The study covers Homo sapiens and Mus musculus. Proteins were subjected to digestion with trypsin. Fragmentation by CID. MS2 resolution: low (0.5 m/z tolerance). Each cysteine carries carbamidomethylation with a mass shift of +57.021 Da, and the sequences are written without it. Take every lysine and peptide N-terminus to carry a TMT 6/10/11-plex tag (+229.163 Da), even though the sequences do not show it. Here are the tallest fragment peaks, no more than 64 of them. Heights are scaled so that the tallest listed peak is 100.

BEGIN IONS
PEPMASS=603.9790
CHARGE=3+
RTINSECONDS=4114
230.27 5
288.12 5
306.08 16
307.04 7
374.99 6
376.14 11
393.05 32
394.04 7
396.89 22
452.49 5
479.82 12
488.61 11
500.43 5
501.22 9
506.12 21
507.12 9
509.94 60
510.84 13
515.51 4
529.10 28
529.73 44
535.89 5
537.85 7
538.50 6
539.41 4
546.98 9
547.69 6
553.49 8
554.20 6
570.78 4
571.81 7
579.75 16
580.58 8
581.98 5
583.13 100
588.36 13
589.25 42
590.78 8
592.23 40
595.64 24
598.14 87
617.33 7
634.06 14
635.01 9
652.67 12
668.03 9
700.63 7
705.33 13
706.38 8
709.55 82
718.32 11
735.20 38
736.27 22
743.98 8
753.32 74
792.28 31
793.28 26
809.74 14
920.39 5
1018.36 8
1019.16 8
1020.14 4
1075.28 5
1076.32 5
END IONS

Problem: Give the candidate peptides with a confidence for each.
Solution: GTTSESPSVTQLSMR
Match probability: 0.99

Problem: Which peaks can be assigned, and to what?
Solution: y2 (306.08), y3 (393.05), y4 (506.12), y5 (634.06), y6 (735.20), y9 (1018.36), y9²⁺ (509.94), b5 (705.33), b6 (792.28), b8²⁺ (488.61), b9 (1075.28), b10²⁺ (589.25), b12²⁺ (709.55), y2-H2O (288.12), y3-H2O (374.99), y3-NH3 (376.14), y6-NH3 (718.32), b8-H2O²⁺ (479.82), b9-H2O²⁺ (529.10), b10-H2O²⁺ (579.75), b13-H2O²⁺ (743.98), b13²⁺ or y14-H2O²⁺ (753.32), p-H2O³⁺ (598.14), y3 isotope (394.04), y4 isotope (507.12), y6 isotope (736.27)

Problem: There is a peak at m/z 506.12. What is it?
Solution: The ion at m/z 506.12 is y4, corresponding to the last 4 residues (LSMR), charge 1+.

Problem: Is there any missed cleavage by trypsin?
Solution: There are none.